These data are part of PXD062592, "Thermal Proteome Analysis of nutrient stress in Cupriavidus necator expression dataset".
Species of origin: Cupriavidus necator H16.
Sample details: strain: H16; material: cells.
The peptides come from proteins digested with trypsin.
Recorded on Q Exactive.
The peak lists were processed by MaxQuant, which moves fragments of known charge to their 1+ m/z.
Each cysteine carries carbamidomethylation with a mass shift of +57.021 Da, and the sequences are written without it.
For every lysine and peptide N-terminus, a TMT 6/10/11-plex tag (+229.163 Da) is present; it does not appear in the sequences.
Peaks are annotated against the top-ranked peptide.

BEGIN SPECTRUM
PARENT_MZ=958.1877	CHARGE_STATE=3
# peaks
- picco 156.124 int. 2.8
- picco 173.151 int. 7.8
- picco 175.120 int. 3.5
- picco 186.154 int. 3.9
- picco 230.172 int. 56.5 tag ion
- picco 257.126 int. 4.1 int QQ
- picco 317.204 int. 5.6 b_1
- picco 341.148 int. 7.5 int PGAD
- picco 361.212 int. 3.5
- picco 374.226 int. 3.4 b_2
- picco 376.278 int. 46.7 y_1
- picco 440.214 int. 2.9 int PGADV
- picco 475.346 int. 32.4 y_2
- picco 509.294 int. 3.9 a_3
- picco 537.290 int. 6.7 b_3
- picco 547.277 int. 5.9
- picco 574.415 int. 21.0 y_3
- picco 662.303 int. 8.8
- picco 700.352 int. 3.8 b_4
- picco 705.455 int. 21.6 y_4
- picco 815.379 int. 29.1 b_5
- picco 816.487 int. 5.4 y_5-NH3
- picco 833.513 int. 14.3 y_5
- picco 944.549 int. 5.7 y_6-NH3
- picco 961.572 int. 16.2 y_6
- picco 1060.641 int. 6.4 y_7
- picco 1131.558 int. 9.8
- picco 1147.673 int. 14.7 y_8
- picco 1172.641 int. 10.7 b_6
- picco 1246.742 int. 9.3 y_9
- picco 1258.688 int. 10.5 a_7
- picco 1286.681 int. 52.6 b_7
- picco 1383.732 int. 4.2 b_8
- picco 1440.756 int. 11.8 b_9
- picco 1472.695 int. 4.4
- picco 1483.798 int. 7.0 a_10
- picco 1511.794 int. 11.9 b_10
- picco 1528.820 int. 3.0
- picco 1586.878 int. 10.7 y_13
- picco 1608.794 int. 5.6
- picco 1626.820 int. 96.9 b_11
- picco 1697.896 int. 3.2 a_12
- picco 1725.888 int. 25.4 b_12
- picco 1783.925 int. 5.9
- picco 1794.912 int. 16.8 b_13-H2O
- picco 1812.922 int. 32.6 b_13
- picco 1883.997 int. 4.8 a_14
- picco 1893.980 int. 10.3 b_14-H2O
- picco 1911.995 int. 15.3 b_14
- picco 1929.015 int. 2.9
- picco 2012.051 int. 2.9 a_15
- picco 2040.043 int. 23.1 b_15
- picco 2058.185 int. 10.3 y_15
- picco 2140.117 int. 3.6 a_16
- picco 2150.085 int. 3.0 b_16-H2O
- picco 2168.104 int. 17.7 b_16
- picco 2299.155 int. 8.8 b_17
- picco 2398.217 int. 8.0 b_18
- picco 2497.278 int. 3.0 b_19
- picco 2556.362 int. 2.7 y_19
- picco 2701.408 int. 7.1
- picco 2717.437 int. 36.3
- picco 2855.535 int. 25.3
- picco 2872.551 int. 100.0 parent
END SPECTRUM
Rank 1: SGYYDKNPGADVSVQQMVVK (confidence 99%)
Mass error: +0.1 ppm
Source protein: sn-glycerol-3-phosphate-binding periplasmic protein UgpB (ugpB, Q0K995)
Position in protein: 361-380
Protein's organism: Cupriavidus necator
Observed mass: 2871.541 Da
Order not shown by the fragments: none